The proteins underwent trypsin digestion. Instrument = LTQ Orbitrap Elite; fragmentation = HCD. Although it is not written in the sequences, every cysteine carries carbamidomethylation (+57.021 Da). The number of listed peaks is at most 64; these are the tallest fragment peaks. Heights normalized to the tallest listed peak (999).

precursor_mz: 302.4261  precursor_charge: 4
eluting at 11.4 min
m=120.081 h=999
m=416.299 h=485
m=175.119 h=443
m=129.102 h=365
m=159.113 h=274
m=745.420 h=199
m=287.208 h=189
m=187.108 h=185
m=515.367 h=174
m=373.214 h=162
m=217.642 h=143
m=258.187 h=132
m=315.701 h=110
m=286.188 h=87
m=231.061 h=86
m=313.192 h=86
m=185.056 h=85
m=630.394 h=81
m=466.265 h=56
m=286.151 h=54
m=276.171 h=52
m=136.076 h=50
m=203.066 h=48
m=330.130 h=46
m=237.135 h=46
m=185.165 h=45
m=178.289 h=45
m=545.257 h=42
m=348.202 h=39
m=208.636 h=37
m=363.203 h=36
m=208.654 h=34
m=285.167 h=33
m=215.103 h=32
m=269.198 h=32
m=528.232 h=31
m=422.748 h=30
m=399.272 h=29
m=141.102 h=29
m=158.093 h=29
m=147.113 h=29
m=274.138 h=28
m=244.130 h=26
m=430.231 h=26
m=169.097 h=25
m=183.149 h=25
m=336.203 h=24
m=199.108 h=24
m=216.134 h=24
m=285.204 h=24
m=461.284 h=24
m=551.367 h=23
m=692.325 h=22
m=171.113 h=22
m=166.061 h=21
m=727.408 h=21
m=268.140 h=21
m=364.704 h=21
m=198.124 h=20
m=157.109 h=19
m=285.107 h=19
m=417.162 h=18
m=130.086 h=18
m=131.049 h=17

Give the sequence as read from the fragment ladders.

The precursor ion (m/z 302.4261, charge 4+) has a neutral mass of 1205.675 Da.

Reading the y ions from the C-terminus, with water plus a proton (19.018) as the start:
y1 175.119: +156.101 = R
y3 416.299: +241.180 = a mass that would fit K + L/I
y4 515.367: +99.068 = V
y5 630.394: +115.027 = D
y6 745.420: +115.026 = D
Interval from the last y ion to the full peptide (MH+): 461.26 = an unresolved gap

b ions: N-terminus first, starting mass one proton (1.007):
b2 276.171: +275.164 = a mass that would fit F + K
b3 363.203: +87.032 = S
b? 692.325: +329.122 = an unresolved gap

Given the precursor mass, the b ion at 363.203 and the y ion at 745.420 break bonds that are 99.07 apart: V

Partial sequence: (275.164 Da)SVDDV(241.180 Da)R.

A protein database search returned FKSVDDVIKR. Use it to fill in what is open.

Gap 275.164 -> FK (275.163)
Gap 241.180 -> IK (241.179)
The peptide's calculated mass is 1205.677 Da.

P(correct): 0.99
Fragment matches: y1 (175.119); y3 (416.299); y3^2 (208.654); y4 (515.367); y4^2 (258.187); y5 (630.394); y5^2 (315.701); y6 (745.420); y6^2 (373.214); y7^2 (422.748); y8^2 (466.265); b2 (276.171); b3 (363.203); b6 (692.325); y1-H2O (157.109); y1-NH3 (158.093); y2-H2O (285.204); y2-NH3 (286.188); y3-NH3 (399.272); y6-H2O (727.408); y6-NH3^2 (364.704); internal SV-CO (159.113); internal SV-H2O (169.097); internal SV (187.108); internal KS-H2O (198.124); internal DD-CO (203.066); internal VD (215.103); internal KS (216.134); internal DD (231.061); internal VDD (330.130); internal SVDD (417.162); internal KSVD (430.231); F immonium (120.081)